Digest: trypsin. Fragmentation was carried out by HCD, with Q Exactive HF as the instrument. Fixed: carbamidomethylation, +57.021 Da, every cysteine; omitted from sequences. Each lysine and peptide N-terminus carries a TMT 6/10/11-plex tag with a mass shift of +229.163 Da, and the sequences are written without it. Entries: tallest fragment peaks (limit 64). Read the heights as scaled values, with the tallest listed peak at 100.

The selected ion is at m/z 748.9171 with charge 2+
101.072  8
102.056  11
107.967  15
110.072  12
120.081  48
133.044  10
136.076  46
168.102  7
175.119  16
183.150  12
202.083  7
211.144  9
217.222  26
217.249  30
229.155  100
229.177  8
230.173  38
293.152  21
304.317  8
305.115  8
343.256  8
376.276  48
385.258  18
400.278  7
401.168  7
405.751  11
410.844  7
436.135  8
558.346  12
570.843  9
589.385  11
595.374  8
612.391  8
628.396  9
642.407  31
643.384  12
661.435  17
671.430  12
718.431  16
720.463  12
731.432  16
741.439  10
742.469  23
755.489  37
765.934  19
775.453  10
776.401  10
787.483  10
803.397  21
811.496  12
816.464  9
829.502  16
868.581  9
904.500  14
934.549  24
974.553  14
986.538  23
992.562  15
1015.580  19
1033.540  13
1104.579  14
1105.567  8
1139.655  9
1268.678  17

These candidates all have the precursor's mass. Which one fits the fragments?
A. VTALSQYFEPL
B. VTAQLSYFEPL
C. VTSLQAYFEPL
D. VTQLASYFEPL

D; VTQLASYFEPL. b and y ions matched: 4 for A, 5 for B, 4 for C and 7 for D.

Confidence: firm
Peak identities: 101.072 is Q immonium | 102.056 is E immonium | 120.081 is F immonium | 136.076 is Y immonium | 211.144 is y2-H2O | 229.155 is y2 | 230.173 is whole tag | 558.346 is b3 | 671.430 is b4 | 742.469 is b5 | 811.496 is b6-H2O | 829.502 is b6 | 974.553 is b7-H2O | 992.562 is b7 | 1268.678 is b9